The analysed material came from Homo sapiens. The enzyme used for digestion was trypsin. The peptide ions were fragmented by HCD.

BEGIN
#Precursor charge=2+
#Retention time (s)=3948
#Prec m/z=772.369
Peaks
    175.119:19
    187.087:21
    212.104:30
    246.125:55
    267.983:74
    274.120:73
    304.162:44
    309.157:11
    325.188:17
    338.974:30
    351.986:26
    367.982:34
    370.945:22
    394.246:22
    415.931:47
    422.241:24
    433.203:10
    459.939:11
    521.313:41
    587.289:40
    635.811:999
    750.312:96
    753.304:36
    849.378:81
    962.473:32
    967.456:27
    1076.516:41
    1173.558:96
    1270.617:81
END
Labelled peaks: 175.119 = y1; 304.162 = y2; 433.203 = y3; 750.312 = y6; 849.378 = y7; 962.473 = y8; 1076.516 = y9; 1173.558 = y10; 587.289 = y10++; 1270.617 = y11; 635.811 = y11++; 274.120 = b2; 246.125 = a2; 212.104 = internal PN; 309.157 = internal PPN; 325.188 = internal PNI; 422.241 = internal PPNI; 521.313 = internal PPNIV
Rank 1: SWPPNIVGMEEER, probability 99%
Elemental formula: C67H102N18O22S; Theoretical neutral mass: 1542.7137 Da; Bonds covered: 9 of 12; From protein: Basic helix-loop-helix ARNT-like protein 2 (BMAL2, Q8WYA1); Protein's organism: Homo sapiens; Observed mass: 1542.723 Da; Stretches of unproven order: S1-W2, G8-E10